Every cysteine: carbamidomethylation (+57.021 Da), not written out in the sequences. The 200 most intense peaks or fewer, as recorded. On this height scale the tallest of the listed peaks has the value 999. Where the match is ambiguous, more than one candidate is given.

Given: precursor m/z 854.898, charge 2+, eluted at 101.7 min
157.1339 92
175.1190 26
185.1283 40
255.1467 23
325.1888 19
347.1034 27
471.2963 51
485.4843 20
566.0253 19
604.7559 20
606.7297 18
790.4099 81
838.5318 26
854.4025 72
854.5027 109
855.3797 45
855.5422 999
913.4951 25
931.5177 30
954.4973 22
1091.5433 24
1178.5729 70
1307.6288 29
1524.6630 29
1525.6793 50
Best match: AIGCESCQTAEELLK, 0.90
Mods: only the fixed ones
Monoisotopic mass: 1707.7808 Da
Intensity explained: 21%
From protein: Glutaredoxin-like protein (gua, O66753)
Protein positions: 31-45
Neutral mass: 1707.781 Da
Peptide ends: one end was not made by the enzyme
Matched peaks:
931.5177 y8
1091.5433 y9
1178.5729 y10
1307.6288 y11
1524.6630 y13
185.1283 b2
913.4951 y8-H2O
157.1339 a2
347.1034 int. GCE
1525.6793 y13 iso1

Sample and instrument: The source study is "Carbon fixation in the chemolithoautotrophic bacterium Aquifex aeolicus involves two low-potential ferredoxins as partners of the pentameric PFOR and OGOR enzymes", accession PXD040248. In terms of species, the sample is from Aquifex aeolicus. Experimental condition: strain: VF5; material: cells; medium: SME mineral medium with thiosulfate under H2/CO2; time: late exponential phase; extract: total protein extract (5% SDS), S-Trap digestion. Protein cleavage by trypsin. Instrument: Q Exactive, HCD.